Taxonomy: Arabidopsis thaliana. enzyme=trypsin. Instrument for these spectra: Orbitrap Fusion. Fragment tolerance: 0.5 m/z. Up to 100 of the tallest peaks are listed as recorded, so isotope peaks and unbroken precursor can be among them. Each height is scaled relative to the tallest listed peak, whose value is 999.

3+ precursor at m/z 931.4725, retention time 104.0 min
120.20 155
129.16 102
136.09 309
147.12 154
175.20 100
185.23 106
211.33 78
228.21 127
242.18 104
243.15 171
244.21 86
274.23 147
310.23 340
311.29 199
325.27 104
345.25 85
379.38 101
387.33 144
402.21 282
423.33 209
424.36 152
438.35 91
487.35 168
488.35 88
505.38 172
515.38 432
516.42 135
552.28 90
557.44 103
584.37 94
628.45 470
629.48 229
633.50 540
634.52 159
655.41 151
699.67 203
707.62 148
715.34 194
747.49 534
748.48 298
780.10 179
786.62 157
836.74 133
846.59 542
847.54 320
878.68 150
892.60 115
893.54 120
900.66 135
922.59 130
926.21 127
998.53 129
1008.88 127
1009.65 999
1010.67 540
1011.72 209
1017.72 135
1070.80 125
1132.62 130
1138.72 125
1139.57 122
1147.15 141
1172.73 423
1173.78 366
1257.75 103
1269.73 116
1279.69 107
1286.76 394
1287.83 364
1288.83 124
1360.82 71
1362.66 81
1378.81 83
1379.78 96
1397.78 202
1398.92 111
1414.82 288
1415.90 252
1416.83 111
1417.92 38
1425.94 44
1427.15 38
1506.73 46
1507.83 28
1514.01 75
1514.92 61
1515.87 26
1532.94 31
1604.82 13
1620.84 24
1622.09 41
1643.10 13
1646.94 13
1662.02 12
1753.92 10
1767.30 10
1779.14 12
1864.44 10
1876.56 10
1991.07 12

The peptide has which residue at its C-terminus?
K = lysine.

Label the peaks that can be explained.
120.20 [imm F]; 129.16 [b2]; 136.09 [imm Y]; 147.12 [y1]; 242.18 [b3]; 310.23 [y2]; 402.21 [b4]; 423.33 [y3]; 487.35 [a5]; 505.38 [y8^2]; 515.38 [b5]; 516.42 [b5+i]; 628.45 [b6]; 629.48 [b6+i]; 633.50 [y5]; 634.52 [y5+i]; 715.34 [b7]; 747.49 [y6]; 748.48 [y6+i]; 786.62 [b8]; 846.59 [y7]; 847.54 [y7+i]; 892.60 [b17^2]; 1009.65 [y8]; 1010.67 [y8+i]; 1017.72 [b11]; 1132.62 [b12]; 1172.73 [y9]; 1173.78 [y9+i]; 1269.73 [y10-NH3]; 1279.69 [b13]; 1286.76 [y10]; 1287.83 [y10+i]; 1360.82 [b14-H2O]; 1378.81 [b14]; 1397.78 [y11-NH3]; 1398.92 [y11-NH3+i]; 1414.82 [y11]; 1415.90 [y11+i]; 1506.73 [b15]; 1507.83 [b15+i]; 1514.01 [y12]; 1514.92 [y12+i]; 1620.84 [b16]

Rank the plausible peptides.
GAIC(cam)LLSAGSSDFVQNYYVNPLLYK
Probability correct: 0.99